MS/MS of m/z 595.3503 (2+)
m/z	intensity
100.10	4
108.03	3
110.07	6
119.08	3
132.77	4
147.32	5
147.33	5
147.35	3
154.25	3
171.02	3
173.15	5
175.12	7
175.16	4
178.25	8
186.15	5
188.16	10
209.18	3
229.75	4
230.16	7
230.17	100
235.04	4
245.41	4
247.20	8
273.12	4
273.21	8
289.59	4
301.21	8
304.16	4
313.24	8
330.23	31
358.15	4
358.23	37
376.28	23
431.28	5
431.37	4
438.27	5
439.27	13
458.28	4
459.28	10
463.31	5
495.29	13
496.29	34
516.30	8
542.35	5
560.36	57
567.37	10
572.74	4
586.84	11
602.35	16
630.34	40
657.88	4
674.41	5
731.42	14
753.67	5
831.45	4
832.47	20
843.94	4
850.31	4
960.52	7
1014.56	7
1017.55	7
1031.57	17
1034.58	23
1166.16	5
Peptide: (+229.16)-QASNPSK(+229.16)
How sure: 35%
Lower-ranked matches: (+229.16)-QASNSPK(+229.16) [25%]; other [40%]
The peaks leave doubt about the order of one residue pair.
Measured neutral mass: 1188.686 Da
Fragment matches, taking the likeliest candidate: 230.17 = tag ion, 273.12 = int(ASN), 330.23 = a1, 358.23 = b1, 376.28 = y1, 463.31 = y2, 516.30 = b3, 542.35 = y3-H2O, 560.36 = y3, 586.84 = precursor-NH3^2+, 602.35 = a4, 630.34 = b4, 674.41 = y4, 832.47 = y6

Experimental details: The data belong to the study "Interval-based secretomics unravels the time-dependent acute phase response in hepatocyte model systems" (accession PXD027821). Biological source: Homo sapiens. The digesting enzyme was trypsin. What were the spectra measured on? Q Exactive.